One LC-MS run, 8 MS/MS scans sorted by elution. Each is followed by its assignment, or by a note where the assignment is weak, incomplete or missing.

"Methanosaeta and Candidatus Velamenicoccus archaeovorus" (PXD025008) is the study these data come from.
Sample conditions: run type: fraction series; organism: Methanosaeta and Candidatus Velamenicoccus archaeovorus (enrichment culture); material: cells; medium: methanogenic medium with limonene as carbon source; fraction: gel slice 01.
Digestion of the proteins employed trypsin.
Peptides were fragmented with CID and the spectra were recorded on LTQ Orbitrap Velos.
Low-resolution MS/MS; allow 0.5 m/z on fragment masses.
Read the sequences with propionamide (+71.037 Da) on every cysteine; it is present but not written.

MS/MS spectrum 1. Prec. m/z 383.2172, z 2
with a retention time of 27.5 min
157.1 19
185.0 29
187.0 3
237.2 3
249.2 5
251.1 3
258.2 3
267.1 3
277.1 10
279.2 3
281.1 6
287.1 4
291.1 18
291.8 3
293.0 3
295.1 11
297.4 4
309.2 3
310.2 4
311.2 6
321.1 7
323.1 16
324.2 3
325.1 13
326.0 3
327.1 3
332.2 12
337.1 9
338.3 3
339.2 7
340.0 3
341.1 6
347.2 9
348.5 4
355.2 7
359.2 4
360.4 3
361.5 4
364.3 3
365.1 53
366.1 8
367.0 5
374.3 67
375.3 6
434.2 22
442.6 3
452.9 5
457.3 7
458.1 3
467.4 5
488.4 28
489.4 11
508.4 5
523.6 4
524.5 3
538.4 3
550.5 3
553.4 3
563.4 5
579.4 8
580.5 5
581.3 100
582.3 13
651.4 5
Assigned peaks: no assignments
Peptide call: not identified

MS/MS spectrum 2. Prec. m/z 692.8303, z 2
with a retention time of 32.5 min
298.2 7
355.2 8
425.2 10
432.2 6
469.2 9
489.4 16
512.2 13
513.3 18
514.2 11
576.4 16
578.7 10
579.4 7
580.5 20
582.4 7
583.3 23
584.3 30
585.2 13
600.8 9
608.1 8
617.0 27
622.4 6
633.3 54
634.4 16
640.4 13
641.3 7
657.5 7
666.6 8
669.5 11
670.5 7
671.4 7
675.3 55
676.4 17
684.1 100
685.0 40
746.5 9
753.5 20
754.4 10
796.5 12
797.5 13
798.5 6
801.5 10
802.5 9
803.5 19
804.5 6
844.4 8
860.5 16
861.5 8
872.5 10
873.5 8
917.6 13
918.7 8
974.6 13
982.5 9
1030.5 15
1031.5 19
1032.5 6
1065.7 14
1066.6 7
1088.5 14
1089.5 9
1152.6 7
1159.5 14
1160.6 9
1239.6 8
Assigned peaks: no assignments
Peptide call: unknown

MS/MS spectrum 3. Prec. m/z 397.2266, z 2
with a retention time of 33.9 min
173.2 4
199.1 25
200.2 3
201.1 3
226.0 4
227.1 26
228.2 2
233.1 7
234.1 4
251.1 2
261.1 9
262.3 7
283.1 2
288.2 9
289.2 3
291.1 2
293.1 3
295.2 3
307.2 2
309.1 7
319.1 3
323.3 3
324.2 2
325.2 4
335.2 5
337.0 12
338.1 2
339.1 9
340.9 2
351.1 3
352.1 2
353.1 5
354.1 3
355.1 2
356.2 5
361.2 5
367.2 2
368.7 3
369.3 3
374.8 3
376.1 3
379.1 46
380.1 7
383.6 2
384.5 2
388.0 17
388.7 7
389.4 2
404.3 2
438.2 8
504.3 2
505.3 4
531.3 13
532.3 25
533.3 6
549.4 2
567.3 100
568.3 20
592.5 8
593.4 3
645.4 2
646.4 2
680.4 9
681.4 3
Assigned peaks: no assignments
Peptide call: none found

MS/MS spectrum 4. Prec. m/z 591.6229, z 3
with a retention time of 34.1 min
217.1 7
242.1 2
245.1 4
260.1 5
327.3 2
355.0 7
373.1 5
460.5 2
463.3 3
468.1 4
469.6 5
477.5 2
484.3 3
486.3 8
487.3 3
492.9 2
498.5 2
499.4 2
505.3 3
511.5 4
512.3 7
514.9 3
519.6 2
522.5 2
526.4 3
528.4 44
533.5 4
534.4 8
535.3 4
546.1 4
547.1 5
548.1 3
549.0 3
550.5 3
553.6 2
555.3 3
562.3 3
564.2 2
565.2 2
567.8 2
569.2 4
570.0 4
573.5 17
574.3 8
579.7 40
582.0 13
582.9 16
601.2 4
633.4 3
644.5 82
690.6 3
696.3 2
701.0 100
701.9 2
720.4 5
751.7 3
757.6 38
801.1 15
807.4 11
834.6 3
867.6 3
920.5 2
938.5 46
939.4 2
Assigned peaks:
b3-H2O	242.1
b3	260.1
b5	486.3
b5 iso1	487.3
y9(2+)	514.9
y5	569.2
b6	573.5
y12(2+)	644.5
y13(2+)	701.0
y14(2+)	757.6
y15(2+)	801.1
Peptide call: DGSLISTATTEKDGSYK
Estimated probability: 0.99
Also possible: none found
Molecular formula: C74H121N19O31 | Precursor error: -0.4 ppm

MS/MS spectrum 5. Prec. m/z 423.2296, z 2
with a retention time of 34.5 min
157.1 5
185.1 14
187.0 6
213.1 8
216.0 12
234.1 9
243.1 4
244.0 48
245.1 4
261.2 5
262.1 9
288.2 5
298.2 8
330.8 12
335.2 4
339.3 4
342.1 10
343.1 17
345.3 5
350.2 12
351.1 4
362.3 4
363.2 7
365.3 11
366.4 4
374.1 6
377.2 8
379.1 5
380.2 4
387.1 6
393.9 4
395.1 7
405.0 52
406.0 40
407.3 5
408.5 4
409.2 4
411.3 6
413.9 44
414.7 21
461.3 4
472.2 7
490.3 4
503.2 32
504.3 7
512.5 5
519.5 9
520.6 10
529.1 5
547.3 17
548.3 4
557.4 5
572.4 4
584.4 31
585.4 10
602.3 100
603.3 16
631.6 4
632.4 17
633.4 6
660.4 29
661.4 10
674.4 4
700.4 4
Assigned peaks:
a2	216.0
b2	244.0
y2	261.2
b3	343.1
precursor-H2O(2+)	413.9
b4	472.2
y4	503.2
y4 iso1	504.3
y5	602.3
y5 iso1	603.3
Peptide call: GWVELNK
Estimated probability: 0.80
Also possible: another sequence or form 0.20

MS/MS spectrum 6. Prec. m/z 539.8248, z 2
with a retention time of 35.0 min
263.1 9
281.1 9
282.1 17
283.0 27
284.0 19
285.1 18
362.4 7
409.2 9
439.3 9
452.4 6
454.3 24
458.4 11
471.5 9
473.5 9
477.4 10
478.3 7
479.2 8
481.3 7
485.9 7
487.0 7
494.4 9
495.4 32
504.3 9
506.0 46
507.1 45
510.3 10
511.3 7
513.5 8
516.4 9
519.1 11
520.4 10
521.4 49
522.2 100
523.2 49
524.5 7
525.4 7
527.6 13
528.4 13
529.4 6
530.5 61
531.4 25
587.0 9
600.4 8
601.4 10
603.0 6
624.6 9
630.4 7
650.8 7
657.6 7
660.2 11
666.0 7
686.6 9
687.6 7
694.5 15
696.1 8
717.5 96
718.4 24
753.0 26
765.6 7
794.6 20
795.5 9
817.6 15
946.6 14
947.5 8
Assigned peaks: no assignments
Peptide call: no confident match

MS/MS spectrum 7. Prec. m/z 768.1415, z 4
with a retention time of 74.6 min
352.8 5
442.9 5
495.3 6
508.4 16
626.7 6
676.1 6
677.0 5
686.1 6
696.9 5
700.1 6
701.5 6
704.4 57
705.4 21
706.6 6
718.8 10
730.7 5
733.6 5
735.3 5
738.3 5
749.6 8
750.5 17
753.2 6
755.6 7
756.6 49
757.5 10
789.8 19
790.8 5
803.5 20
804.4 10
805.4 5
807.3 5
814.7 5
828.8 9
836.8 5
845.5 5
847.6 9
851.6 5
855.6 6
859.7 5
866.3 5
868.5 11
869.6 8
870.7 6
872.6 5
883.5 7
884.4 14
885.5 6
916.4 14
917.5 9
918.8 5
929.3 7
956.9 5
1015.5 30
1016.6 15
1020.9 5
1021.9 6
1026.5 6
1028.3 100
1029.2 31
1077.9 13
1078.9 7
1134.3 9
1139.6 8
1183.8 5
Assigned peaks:
b5	495.3
b9(2+)	508.4
y6	704.4
y6 iso1	705.4
b14(2+)	756.6
y7	803.5
y7 iso1	804.4
b16-H2O(2+)	847.6
b8	884.4
b8 iso1	885.5
y8	916.4
y8 iso1	917.5
b9	1015.5
b9 iso1	1016.6
b19(2+)	1020.9
y19(2+)	1028.3
b20(2+)	1077.9
b21(2+)	1134.3
b22(2+)	1183.8
Peptide call: LPQGVEM[+15.9949]IMPGDNITVEAELIVPIAM[+15.9949]EK
Estimated probability: 0.55
Also possible: LPQGVEMIM[+15.9949]PGDNITVEAELIVPIAM[+15.9949]EK 0.35
The fragments leave the site open.

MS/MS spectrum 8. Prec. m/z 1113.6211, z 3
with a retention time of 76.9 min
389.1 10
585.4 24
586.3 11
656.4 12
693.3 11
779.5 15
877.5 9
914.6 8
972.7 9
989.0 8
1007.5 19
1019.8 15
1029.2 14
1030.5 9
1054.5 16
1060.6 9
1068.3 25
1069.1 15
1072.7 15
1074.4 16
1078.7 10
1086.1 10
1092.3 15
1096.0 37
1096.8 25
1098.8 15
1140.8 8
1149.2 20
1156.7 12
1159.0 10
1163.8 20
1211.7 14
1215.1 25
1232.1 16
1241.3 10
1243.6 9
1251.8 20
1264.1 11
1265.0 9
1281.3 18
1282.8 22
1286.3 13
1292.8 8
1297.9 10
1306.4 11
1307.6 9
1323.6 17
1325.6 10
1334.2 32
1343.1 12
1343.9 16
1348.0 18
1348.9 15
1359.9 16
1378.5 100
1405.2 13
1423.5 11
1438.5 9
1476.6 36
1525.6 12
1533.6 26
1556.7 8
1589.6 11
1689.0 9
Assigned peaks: no assignments
Peptide call: no confident match